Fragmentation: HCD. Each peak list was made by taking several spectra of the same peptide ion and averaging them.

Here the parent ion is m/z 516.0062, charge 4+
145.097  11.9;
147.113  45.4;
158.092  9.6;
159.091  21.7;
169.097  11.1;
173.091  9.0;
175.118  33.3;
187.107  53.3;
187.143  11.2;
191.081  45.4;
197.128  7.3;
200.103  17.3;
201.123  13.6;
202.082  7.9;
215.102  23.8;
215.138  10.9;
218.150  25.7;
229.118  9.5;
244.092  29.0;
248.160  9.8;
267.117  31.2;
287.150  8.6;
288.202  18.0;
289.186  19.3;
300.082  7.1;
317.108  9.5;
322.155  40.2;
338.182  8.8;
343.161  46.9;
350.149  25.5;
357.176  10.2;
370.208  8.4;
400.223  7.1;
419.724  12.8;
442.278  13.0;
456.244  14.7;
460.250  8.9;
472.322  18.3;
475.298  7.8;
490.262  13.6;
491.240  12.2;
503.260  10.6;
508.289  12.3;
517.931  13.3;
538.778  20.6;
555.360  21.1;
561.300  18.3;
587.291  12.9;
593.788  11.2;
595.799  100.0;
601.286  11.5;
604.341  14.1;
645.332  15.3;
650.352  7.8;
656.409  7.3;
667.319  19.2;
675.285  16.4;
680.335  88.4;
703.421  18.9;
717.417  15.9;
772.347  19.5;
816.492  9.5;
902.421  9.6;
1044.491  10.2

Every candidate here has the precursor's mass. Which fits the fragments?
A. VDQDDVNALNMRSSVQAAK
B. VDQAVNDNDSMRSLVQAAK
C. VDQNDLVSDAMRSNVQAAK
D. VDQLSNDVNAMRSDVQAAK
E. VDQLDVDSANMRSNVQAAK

D = VDQLSNDVNAMRSDVQAAK.

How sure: 99%
Fragment matches:
y1 147.11
y2 218.15
y3 289.19
y3^2 145.10
y9^2 503.26
y10^2 538.78
y11^2 595.80
y12^2 645.33
y18^4 491.24
b2 215.10
b3 343.16
b4 456.24
b7 772.35
y2-NH3 201.12
y4-NH3 400.22
y11-NH3^2 587.29
a2 187.11
internal SND 317.11
internal DQL 357.18
internal VQAA 370.21